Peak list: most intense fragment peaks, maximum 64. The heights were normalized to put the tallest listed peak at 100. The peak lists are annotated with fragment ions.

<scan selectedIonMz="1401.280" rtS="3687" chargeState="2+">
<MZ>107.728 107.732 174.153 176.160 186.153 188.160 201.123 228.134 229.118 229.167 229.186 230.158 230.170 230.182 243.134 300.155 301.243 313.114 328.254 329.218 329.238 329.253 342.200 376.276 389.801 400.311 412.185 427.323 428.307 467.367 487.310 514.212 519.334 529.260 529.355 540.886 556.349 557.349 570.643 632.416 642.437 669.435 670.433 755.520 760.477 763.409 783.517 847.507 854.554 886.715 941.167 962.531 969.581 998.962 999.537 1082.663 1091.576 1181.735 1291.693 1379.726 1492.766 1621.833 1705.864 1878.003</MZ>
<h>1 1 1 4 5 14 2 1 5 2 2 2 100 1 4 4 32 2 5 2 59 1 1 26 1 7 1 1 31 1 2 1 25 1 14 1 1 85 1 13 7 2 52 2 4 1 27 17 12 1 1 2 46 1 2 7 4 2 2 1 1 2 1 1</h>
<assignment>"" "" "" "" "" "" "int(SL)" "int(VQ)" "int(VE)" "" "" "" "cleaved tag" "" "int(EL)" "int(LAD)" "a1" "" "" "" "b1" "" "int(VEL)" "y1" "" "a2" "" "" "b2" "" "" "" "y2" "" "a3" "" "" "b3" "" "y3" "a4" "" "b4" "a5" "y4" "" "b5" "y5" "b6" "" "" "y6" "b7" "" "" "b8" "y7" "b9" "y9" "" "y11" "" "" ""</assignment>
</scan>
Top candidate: (tmt)-VVELLADIVQNSSLEDSQIE(me)K(tmt)
Confidence: 90%
Modified residues: a TMT 6/10/11-plex tag on the N-terminus, methylation on E20 and a TMT 6/10/11-plex tag on K21 | Elemental formula: C117[13C]8H211N27[15N]2O42 | Theoretical neutral mass: 2800.5476 Da | Bond coverage: 18 of 20 | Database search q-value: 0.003 | Protein match: Cytochrome b-c1 complex subunit 1, mitochondrial (Uqcrc1, Q9CZ13) | Stretches of unproven order: N11-S12, S13-L14

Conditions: Organism(s): Mus musculus. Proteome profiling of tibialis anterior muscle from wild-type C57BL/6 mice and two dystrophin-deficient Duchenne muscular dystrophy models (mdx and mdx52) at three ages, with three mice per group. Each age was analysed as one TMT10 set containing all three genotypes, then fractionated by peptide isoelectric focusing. Experimental condition: strain: C57BL/6 background; material: tibialis anterior muscle; health: mixed: healthy and Duchenne muscular dystrophy models; time: 16 weeks of age; multiplexed genotypes: wild type, mdx, mdx52 (3 mice each); fraction: IEF fraction 13. The enzyme used for digestion was trypsin. MS/MS on Q Exactive, fragmentation by HCD.